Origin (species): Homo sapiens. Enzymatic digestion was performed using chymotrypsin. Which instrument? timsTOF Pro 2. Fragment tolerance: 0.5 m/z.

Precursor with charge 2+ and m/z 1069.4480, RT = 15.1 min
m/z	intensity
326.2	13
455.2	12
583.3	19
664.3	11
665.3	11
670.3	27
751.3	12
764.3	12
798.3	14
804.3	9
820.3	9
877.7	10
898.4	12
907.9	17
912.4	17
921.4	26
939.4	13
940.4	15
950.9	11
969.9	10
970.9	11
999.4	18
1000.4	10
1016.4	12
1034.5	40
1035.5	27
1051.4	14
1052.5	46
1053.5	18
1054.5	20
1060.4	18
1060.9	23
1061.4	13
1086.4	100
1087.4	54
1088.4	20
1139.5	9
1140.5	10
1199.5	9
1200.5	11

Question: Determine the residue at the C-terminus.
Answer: Tyrosine, symbol Y.

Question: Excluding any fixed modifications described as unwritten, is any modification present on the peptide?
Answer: None to report.

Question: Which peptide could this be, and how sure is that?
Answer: TSTASESSSTISSNQSQESGY
Assignment confidence: 99%
Lower-ranked matches: none

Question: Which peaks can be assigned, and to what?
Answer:
- 326.2: y3
- 455.2: y4
- 583.3: y5
- 664.3: b7
- 670.3: y6
- 751.3: b8
- 798.3: y7
- 820.3: b9-H2O
- 912.4: y8
- 921.4: b10-H2O
- 939.4: b10
- 999.4: y9
- 1000.4: y9 isotope
- 1034.5: b11-H2O
- 1035.5: b11-H2O isotope
- 1052.5: b11
- 1053.5: b11 isotope
- 1060.4: prec-H2O 2+
- 1086.4: y10
- 1087.4: y10 isotope
- 1139.5: b12
- 1199.5: y11

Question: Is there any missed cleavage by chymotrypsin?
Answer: Zero missed sites.

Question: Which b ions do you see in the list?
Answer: b7, b8, b10, b11 and b12.

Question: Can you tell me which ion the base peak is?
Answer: m/z 1086.4: y10, the last 10 residues (SSNQSQESGY), charge 1+.

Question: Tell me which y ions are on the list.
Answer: y3, y4, y5, y6, y7, y8, y9, y10 and y11.